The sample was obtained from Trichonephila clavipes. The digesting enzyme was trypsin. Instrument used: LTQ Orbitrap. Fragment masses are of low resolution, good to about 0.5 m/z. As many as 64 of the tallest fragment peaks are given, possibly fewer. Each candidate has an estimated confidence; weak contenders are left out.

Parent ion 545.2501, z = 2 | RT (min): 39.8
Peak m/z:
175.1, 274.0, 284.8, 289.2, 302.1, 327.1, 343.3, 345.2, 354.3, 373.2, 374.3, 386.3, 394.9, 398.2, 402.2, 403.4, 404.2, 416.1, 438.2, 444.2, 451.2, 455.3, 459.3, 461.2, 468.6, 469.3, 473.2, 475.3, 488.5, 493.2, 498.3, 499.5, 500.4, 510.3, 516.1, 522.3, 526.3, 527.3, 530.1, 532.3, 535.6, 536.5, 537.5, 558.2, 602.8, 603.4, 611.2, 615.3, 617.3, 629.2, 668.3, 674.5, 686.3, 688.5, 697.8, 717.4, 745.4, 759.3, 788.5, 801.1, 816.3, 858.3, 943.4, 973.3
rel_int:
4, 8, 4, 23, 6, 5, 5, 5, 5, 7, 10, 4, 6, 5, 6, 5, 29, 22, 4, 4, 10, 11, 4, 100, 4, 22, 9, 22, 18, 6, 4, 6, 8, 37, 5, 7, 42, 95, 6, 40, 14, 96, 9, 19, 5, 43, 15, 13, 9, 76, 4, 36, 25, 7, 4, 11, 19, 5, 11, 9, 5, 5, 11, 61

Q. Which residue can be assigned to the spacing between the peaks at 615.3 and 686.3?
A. The gap comes to 71.0. The residue that fits is alanine (A), residue mass 71.0.

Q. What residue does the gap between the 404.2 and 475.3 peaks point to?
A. The gap is 71.1, which matches alanine (A), residue mass 71.0.

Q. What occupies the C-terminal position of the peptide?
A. R = arginine.

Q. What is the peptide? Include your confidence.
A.
1) GSDAAAAAADGGR	very high, 99%

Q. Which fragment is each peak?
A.
536.5,p-H2O++
526.3,b7-H2O
404.2,y4
686.3,b9
289.2,y3
475.3,y5
615.3,b8
374.3,a5
473.2,b6
617.3,y7
688.5,y8
402.2,b5
858.3,b11
175.1,y1
668.3,b9-H2O

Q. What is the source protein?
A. Major ampullate spidroin 3B variant 1 (MaSp3B1, A0A8X6WL15), residues 453 to 465 (other genes whose proteins hold it: 2).

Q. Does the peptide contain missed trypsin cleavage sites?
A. Zero.

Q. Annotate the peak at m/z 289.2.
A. m/z 289.2 is due to y3, that is, the last 3 residues (GGR), charge 1+.

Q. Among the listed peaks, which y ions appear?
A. y1, y3, y4, y5, y7 and y8.